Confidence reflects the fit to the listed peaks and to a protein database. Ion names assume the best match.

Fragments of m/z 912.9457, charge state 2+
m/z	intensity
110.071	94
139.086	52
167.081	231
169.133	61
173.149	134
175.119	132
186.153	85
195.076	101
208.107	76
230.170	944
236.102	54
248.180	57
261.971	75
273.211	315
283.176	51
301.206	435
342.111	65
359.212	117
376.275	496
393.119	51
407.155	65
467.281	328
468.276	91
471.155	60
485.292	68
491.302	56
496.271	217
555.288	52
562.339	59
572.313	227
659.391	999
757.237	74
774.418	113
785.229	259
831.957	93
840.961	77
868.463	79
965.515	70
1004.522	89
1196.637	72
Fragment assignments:
ion	m/z
y4	659.39
whole tag	230.17
y1	376.28
b1	301.21
b3-H3PO4	467.28
a1	273.21
y5	774.42
y9-CH4SO	1196.64
y3	562.34
y2	491.30
Possible peptides:
  (+229.16)-APS(+79.97)PM(+15.99)EIDPADK(+229.16) | 0.99
Theoretical neutral mass: 1823.8782 Da
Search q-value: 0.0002
Source protein: Exophilin-5 (EXPH5, Q8NEV8)
Residues: 391-402
Protein's organism: Homo sapiens
Order not fixed by the main ion series: P2-I7

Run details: Sample from Homo sapiens. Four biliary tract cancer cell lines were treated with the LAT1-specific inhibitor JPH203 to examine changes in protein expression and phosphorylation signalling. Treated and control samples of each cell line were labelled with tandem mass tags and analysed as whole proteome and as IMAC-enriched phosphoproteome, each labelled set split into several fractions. Recorded for this sample: strain: HuCCT1; material: biliary tract cancer cells; extract: IMAC phosphopeptide enrichment. Peptides were produced with trypsin as the protease. The instrument used was Q Exactive.